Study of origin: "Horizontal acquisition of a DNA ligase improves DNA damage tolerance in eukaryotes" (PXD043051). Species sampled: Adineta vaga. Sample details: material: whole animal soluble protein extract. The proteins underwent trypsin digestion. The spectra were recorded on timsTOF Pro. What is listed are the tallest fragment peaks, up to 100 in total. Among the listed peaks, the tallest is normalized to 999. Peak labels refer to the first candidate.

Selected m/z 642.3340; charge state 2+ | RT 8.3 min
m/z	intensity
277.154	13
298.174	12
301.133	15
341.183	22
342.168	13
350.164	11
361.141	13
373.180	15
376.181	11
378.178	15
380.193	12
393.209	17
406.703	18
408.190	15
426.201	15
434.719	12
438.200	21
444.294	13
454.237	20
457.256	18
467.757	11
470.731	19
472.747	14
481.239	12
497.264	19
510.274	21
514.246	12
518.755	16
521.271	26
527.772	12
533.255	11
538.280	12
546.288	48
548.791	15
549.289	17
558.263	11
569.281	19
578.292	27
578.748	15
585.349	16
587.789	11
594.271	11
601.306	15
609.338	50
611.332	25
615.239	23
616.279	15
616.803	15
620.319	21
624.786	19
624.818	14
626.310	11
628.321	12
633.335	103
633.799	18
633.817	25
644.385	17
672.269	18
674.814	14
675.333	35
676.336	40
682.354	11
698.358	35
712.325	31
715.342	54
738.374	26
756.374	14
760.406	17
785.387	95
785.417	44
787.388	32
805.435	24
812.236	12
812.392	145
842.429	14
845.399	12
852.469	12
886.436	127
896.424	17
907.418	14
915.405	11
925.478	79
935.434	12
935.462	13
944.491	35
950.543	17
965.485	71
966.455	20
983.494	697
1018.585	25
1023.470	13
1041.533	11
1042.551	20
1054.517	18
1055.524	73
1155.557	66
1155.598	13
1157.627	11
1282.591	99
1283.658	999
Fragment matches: 341.183 b3-H2O | 342.168 b3-NH3 | 406.703 y6²⁺ | 454.237 y7-H2O²⁺ | 518.755 y8-H2O²⁺ | 527.772 y8²⁺ | 546.288 y4 | 569.281 y9-H2O²⁺ | 578.292 y9²⁺ | 609.338 b5 | 633.335 parent-H2O²⁺ | 633.817 parent-NH3²⁺ | 675.333 y5 | 738.374 b6 | 812.392 y6 | 925.478 y7 | 1054.517 y8 | 1155.557 y9 | 1283.658 parent
Interpretation: KTEIHEIEER [99%]
Precursor mass error: +1.3 ppm
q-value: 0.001
Precursor neutral mass: 1282.653 Da
Order taken from the database: I7-R10